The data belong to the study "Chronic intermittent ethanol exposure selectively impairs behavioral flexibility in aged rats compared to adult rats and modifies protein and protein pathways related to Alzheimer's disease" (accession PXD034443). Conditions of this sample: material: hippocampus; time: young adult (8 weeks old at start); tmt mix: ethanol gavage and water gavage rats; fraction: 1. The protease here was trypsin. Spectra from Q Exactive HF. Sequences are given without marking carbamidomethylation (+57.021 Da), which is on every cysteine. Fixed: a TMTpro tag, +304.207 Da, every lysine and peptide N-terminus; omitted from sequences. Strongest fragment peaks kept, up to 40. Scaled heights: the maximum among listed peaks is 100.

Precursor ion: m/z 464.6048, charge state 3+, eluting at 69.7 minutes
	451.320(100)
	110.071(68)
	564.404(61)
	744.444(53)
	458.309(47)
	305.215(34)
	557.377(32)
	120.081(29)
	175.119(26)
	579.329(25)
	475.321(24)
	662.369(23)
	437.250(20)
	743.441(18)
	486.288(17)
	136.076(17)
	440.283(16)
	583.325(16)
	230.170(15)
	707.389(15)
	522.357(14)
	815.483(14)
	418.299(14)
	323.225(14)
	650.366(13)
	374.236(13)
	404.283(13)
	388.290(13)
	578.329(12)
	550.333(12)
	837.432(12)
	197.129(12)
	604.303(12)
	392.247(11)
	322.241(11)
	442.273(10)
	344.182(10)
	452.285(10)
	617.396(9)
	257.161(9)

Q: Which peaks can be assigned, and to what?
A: 175.12 -> y1 +R | 458.31 -> y4 +AIV | 557.38 -> y5 +V | 743.44 -> y7 +GE | 578.33 -> b2 +CI | 257.16 -> y2-NH3 | 437.25 -> a1 | 550.33 -> a2 | 305.22 -> cleaved tag

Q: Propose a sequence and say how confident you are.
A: CIAGEVAIVR, 0.95

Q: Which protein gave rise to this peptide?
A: Dmx-like 2 (Dmxl2, F1M3W5), residues 1375 to 1384.

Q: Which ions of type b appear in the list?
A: b2.

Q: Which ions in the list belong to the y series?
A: y1, y4, y5 and y7.

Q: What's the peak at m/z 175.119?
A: Ion: y1. m/z: 175.119. Corresponds to the last residue (R), charge 1+.